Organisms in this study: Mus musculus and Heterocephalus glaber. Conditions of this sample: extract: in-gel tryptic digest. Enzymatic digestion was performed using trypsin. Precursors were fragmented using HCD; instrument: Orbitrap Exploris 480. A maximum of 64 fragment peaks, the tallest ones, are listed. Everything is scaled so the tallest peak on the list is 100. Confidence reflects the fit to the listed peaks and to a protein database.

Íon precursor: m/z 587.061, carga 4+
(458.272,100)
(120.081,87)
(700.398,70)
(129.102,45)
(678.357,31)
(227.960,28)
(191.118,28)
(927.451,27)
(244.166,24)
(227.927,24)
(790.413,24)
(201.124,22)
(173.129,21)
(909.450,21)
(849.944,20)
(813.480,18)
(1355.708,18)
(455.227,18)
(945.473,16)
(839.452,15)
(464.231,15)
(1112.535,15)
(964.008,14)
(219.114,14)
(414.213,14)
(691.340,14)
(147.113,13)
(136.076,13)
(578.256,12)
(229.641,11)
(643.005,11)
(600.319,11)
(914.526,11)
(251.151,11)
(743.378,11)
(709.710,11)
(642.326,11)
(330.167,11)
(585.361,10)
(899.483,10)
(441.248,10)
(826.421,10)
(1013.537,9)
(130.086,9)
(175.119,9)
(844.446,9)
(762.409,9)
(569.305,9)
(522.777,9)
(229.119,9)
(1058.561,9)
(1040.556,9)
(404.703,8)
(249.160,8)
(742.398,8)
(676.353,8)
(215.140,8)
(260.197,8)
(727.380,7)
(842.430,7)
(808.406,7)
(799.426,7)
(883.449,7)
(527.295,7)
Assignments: y(1)+ 147.113, y(2)+ 244.166, y(9)++ 522.777, y(12)+ 1355.708, y(12)++ 678.357, y(13)++ 742.398, y(14)++ 799.426, y(15)++ 849.944, y(16)++ 899.483, y(17)++ 964.008, y(17)+++ 643.005, y(18)++ 1013.537, y(19)+++ 709.710, b(2)+ 219.114, y(1)-H2O+ 129.102, y(1)-NH3+ 130.086, y(14)-H2O++ 790.413, a(2)+ 191.118, int. TVE 330.167, int. TNKP 441.248, immonium F 120.081
Candidates:
  FATVEVTNKPVDEALREAMPK, firm, 99%
Modified residues: none
Elemental formula: C103H169N27O33S
Calculated monoisotopic mass: 2344.2097 Da
Matched intensity: 38%
Protein match: Heme-binding protein 1 (Hebp1, G5BYF2)
Observed mass: 2344.215 Da